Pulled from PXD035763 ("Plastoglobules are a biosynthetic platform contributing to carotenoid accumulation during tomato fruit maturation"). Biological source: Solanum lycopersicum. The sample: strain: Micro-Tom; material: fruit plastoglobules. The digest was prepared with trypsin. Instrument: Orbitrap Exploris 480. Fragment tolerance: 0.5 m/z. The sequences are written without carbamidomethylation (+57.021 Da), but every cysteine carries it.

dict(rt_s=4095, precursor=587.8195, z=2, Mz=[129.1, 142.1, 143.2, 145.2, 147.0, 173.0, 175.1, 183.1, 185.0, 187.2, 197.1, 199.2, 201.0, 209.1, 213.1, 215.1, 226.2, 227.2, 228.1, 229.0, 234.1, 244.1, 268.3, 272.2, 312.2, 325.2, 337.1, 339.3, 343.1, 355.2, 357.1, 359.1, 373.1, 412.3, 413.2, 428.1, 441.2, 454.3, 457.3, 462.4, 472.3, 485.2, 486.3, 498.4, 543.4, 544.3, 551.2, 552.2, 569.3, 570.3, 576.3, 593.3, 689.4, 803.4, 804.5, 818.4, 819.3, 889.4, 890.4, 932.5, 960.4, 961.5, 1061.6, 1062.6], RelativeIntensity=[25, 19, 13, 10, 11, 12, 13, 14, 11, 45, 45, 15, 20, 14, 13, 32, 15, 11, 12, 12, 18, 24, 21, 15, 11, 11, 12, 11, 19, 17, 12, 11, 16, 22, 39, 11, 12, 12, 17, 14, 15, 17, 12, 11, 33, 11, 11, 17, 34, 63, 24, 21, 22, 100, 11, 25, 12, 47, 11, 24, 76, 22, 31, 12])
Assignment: ITAAELNDISK (99%)
Formula: C50H87N13O19
Theoretical neutral mass: 1173.6241 Da
Intensity explained: 36%
Bond coverage: 9 of 10
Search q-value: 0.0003
Order taken from the database: D8-I9
Fragment annotation:
m/z 960.4: y_9
m/z 889.4: y_8
m/z 187.2: a_2
m/z 197.1: b_2-H2O
m/z 215.1: b_2
m/z 1061.6: y_10
m/z 818.4: y_7
m/z 129.1: y_1-H2O
m/z 576.3: y_5
m/z 689.4: y_6
m/z 961.5: y_9 iso1
m/z 234.1: y_2
m/z 462.4: y_4
m/z 1062.6: y_10 iso1
m/z 357.1: b_4
m/z 819.3: y_7 iso1
m/z 147.0: y_1
m/z 890.4: y_8 iso1